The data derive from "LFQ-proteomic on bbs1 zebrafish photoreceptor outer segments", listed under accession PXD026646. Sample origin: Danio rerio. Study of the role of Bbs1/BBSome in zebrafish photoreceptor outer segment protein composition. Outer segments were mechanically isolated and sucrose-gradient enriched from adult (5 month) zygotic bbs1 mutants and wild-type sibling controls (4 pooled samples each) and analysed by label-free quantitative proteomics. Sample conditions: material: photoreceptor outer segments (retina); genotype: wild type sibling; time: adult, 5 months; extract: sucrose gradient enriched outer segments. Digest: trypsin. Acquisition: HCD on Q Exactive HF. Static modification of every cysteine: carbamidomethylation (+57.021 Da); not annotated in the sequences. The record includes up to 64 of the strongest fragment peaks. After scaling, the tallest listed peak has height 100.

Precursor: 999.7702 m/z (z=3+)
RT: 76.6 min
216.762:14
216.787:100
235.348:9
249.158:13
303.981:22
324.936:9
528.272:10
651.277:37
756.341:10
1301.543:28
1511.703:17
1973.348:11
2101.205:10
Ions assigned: y(11)^2 651.277 | y(13)^2 756.341 | y(11) 1301.543 | y(13) 1511.703
Putative peptide: M[+15.9949]LNQEEGEYYNVPIPDEDDPDTELR (low)
Neutral mass: 2996.289 Da